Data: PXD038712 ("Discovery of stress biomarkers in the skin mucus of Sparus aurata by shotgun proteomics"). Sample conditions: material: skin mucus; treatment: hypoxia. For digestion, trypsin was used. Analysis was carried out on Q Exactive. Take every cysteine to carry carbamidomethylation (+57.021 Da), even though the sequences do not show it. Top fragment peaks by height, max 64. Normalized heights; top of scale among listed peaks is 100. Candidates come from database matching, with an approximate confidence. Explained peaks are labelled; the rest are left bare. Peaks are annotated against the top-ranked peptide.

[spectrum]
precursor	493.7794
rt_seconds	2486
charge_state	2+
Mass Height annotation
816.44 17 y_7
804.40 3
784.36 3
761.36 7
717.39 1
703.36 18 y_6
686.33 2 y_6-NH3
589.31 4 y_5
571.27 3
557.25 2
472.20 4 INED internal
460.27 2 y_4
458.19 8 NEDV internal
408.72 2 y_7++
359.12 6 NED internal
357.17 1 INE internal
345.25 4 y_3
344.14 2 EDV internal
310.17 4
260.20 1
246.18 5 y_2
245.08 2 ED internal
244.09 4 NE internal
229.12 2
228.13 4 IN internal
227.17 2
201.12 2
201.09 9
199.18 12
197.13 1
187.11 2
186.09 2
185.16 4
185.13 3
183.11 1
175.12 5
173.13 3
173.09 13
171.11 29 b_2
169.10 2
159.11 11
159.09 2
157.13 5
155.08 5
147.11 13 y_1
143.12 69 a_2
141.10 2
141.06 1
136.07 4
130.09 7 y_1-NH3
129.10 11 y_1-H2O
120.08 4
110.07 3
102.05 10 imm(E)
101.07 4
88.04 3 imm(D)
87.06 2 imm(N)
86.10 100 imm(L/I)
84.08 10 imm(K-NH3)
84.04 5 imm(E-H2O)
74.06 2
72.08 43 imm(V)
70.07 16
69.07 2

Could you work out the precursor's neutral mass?
Taking the proton mass 1.00728 off the m/z and then multiplying by 2 gives 985.544 Da.

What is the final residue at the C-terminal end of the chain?
K, that is, lysine.

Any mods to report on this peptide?
No, there is none to report.

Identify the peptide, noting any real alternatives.
AVINEDVVK
ID confidence: secure
Alternatives: none in contention

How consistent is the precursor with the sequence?
The computed m/z is 493.7795; the error is therefore -0.2 ppm.

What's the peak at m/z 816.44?
m/z 816.44: y_7, the last 7 residues (INEDVVK), charge 1+.

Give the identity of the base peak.
The peak at m/z 86.10 is assigned to imm(L/I), which represents the immonium ion of leucine or isoleucine.

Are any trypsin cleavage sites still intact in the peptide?
None present.